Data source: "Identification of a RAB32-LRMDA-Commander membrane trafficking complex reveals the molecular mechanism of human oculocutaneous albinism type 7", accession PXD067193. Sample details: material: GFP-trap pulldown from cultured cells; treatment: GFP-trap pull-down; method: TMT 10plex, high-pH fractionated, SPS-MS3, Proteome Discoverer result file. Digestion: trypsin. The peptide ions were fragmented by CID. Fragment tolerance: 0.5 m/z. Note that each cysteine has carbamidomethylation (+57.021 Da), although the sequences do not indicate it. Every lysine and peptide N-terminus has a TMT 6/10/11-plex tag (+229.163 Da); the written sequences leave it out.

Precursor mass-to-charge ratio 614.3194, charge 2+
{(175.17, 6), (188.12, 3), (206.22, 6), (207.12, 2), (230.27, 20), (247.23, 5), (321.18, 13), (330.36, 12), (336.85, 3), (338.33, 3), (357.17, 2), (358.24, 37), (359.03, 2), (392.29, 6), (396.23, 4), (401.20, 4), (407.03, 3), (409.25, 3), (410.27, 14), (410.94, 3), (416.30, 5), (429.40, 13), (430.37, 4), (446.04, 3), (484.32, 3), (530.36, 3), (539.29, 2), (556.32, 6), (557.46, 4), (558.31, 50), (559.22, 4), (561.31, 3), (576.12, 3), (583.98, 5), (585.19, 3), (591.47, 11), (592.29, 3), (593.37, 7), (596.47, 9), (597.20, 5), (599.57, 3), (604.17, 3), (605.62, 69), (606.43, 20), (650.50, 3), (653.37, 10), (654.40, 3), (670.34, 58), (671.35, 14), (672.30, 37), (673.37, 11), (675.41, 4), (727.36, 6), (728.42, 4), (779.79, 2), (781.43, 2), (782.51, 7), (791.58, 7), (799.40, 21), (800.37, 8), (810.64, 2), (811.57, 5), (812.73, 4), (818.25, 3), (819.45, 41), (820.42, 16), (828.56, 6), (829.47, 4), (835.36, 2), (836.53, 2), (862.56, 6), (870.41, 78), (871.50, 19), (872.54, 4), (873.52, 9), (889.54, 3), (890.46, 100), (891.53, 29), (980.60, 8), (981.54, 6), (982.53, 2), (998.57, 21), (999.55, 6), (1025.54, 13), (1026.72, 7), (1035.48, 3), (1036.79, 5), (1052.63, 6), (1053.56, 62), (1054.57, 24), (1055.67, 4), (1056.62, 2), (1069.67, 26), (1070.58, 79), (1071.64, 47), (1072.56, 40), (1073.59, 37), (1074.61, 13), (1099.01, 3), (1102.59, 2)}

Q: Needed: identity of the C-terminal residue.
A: Residue: arginine (R).

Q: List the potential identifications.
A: QAENFAYR, 99%

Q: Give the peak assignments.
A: y(1) = 175.17, y(2) = 338.33, y(3) = 409.25, y(4) = 556.32, y(5) = 670.34, y(6) = 799.40, y(7) = 870.41, b(1) = 358.24, b(2) = 429.40, b(3) = 558.31, b(4) = 672.30, b(5) = 819.45, b(6) = 890.46, b(7) = 1053.56, y(2)-NH3 = 321.18, y(4)-NH3 = 539.29, y(5)-NH3 = 653.37, y(6)-H2O = 781.43, b(6)-NH3 = 873.52, b(7)-H2O = 1035.48, a(1) = 330.36, a(2) = 401.20, a(3) = 530.36, a(7) = 1025.54, precursor-H2O^2 = 605.62, b(2)+i = 430.37, b(3)+i = 559.22, y(5)+i = 671.35, b(4)+i = 673.37, y(6)+i = 800.37, b(5)+i = 820.42, y(7)+i = 871.50, b(6)+i = 891.53, b(7)+i = 1054.57

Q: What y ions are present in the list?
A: y1, y2, y3, y4, y5, y6 and y7.

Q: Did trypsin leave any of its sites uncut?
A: None present.

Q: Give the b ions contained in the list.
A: b1, b2, b3, b4, b5, b6 and b7.